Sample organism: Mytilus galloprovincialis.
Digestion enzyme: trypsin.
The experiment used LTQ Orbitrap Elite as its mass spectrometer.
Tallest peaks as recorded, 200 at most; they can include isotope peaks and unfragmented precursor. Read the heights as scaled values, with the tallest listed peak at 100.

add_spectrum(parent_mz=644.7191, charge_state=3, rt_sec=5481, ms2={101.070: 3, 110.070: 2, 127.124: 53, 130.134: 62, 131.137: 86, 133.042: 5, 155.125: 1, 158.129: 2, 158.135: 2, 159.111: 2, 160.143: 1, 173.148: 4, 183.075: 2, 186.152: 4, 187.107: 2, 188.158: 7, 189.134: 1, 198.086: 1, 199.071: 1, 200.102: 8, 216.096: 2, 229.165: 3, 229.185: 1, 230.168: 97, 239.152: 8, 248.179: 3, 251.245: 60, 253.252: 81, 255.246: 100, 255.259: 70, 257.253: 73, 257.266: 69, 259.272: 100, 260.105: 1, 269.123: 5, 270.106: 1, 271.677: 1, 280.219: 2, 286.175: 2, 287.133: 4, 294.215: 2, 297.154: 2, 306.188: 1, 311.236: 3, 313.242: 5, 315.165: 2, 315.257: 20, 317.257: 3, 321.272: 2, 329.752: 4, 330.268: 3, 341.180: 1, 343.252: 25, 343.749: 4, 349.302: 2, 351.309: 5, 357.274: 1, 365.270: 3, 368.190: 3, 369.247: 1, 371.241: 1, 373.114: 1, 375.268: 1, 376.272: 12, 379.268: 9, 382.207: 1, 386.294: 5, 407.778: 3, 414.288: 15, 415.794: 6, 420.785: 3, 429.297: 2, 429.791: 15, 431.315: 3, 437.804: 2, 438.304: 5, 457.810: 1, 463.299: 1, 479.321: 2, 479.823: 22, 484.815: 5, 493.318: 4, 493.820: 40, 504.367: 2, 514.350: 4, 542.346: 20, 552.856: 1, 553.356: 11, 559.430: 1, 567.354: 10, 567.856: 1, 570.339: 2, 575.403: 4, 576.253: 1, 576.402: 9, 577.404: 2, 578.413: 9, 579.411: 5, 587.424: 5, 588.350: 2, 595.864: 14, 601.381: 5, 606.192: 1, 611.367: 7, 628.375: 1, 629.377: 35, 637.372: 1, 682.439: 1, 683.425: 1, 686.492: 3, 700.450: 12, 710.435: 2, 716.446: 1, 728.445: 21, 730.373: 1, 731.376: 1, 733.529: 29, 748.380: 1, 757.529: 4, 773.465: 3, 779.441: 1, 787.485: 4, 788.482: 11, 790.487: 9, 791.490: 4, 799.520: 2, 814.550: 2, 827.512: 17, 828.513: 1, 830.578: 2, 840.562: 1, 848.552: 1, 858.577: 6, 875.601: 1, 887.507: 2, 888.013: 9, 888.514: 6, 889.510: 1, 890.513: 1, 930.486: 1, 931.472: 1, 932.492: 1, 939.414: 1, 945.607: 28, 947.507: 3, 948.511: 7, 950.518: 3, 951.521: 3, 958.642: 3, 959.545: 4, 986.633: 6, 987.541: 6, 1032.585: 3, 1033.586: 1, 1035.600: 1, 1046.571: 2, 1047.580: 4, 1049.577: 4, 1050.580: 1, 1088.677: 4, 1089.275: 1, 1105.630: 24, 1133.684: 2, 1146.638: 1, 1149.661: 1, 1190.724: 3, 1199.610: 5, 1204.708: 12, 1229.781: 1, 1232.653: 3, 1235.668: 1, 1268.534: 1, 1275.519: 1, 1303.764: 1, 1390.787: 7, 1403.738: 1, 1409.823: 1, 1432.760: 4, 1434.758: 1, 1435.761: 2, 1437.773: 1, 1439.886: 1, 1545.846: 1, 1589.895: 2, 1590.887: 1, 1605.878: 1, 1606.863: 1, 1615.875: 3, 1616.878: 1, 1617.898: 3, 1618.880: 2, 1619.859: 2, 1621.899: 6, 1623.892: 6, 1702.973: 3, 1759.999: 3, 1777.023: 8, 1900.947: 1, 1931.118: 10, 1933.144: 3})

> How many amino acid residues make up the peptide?
11 residues in total.

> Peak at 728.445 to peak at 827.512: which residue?
The step is 99.067; valine (V) has residue mass 99.068 and matches it.

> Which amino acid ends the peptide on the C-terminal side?
K, lysine.

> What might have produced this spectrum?
[+229.1629]-LAQSVVC[+57.0215]PDK[+229.1629]K[+229.1629] [confident]

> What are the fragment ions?
230.168 = whole tag, 131.137 = reporter, 130.134 = reporter, 127.124 = reporter, 629.377 = b4, 733.529 = y2, 945.607 = y4, 343.252 = b1, 1105.630 = y5, 728.445 = b5, 542.346 = b3, 315.257 = a1, 827.512 = b6, 414.288 = b2, 376.272 = y1, 1204.708 = y6, 700.450 = a5, 611.367 = b4-H2O, 987.541 = b7, 269.123 = internal AQS-H2O, 1199.610 = b9, 133.042 = C(cam) immonium, 601.381 = a4, 386.294 = a2, 287.133 = internal AQS, 959.545 = a7, 514.350 = a3, 101.070 = Q immonium, 710.435 = b5-H2O, 1589.895 = y10, 315.165 = internal QSV, 799.520 = a6, 286.175 = internal SVV, 570.339 = internal PDK[+229.1629], 297.154 = internal QSV-H2O, 730.373 = internal C[+57.0215]PDK[+229.1629], 1590.887 = y10 iso1, 848.552 = y3, 373.114 = internal C[+57.0215]PD, 1303.764 = y7, 828.513 = b6 iso1, 731.376 = internal C[+57.0215]PDK[+229.1629] iso1